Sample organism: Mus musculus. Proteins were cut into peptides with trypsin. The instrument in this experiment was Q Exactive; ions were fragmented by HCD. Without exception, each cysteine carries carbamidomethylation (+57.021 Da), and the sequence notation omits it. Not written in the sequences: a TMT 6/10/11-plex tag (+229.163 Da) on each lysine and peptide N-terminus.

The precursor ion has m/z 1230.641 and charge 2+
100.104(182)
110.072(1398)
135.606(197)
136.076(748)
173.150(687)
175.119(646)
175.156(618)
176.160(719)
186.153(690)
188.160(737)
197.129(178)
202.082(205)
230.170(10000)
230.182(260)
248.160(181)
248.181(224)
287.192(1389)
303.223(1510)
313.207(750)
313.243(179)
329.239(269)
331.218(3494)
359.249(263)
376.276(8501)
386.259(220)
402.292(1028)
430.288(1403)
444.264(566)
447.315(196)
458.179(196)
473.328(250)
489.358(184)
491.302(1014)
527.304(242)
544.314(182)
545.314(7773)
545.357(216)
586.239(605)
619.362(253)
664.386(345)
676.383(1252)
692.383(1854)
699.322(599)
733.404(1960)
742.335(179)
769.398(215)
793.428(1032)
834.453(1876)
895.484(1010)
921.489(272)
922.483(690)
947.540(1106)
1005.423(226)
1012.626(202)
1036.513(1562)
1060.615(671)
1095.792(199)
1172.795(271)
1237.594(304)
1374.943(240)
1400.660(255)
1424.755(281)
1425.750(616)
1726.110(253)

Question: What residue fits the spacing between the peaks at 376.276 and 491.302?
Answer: A difference of 115.026 is observed; it matches aspartate (D), residue mass 115.027.

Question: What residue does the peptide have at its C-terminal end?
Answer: Lysine [K].

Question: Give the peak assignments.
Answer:
376.28  y1 +K
491.30  y2 +D
619.36  y3 +Q
676.38  y4 +G
733.40  y5 +G
834.45  y6 +T
947.54  y7 +L
1060.62  y8 +L
1424.76  y11 +SNY
331.22  b1 +T
430.29  b2 +V
545.31  b3 +D
692.38  b4 +F
793.43  b5 +T
921.49  b6 +Q
1036.51  b7 +D
1237.59  b9 +SN
1400.66  b10 +Y
359.25  y1-NH3
527.30  b3-H2O
303.22  a1
402.29  a2
664.39  a4
202.08  int SN
136.08  Imm-Y
230.17  tag ion

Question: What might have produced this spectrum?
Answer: TVDFTQDSNYLLTGGQDK
Match probability: 99%
Close rivals: none

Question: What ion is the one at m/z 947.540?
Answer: m/z 947.540 is assigned as y7, that is, the last 7 residues (LTGGQDK), charge 1+.

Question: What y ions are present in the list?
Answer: y1, y2, y3, y4, y5, y6, y7, y8 and y11.